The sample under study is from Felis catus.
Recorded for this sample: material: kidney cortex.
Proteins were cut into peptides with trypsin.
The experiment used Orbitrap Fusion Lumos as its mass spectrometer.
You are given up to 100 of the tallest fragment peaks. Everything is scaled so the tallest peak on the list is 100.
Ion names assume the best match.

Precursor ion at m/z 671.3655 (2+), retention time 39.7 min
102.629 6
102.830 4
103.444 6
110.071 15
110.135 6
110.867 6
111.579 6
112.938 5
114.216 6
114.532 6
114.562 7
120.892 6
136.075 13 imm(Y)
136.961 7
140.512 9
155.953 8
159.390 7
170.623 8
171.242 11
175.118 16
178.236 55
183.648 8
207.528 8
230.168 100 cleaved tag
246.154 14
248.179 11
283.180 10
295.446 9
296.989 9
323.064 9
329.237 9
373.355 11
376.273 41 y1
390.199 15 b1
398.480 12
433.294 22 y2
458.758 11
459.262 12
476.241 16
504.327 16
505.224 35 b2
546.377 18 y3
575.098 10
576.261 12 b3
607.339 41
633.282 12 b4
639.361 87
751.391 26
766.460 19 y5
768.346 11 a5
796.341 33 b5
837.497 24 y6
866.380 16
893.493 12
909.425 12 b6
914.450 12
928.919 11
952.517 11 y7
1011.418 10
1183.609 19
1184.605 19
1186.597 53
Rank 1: [TMT6plex]-C[Carbamidomethyl]DAGYIGK[TMT6plex]
Match confidence: high
Modified residues: a TMT 6/10/11-plex tag on the N-terminus, carbamidomethylation on C1 and a TMT 6/10/11-plex tag on K8; Theoretical neutral mass: 1340.7164 Da; Precursor error: +0.0 ppm; Intensity explained: 36%; Backbone bonds with an ion: 7 of 7; Taxon: Felis catus; Observed mass: 1340.716 Da